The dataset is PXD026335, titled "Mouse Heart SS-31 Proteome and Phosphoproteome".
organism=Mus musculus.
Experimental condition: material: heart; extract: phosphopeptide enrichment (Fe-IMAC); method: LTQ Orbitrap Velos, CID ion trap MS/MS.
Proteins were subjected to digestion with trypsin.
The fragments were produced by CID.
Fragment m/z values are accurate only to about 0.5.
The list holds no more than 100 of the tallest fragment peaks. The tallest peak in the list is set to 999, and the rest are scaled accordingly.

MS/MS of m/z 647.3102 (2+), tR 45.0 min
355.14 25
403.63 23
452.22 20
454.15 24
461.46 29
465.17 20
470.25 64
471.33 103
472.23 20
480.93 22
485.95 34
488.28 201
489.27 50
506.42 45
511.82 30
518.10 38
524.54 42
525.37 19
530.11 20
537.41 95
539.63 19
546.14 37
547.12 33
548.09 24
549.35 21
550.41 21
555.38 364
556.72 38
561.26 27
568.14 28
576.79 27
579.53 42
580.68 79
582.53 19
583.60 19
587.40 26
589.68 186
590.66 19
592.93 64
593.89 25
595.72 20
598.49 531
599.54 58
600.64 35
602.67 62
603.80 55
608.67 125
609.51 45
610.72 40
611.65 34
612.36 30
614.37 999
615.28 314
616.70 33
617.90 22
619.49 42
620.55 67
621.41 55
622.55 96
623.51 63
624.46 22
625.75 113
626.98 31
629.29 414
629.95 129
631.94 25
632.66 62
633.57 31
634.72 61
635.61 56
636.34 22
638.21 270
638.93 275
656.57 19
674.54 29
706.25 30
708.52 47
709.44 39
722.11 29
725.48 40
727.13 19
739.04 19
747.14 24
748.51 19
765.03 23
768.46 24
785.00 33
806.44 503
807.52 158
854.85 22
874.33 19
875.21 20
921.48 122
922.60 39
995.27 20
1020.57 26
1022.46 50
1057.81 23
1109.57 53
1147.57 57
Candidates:
1. ALSTDPAS(ph)PNLK	secure, 99%
Mods: phosphorylation on S8
Precursor mass error: +3.5 ppm
Protein's organism: Mus musculus
Observed mass: 1292.606 Da
Stretches of unproven order: A1-L2, P6-S8, P9-L11
Peaks accounted for: y4 471.33, y7 806.44, y8 921.48, y9 1022.46, y10 1109.57, y10^2 555.38, b5 488.28, b11 1147.57, y7-H3PO4 708.52, b5-H2O 470.25, b8-H3PO4 725.48, prec-H3PO4^2 598.49, y4 13C 472.23, b5 13C 489.27, y7 13C 807.52, y8 13C 922.60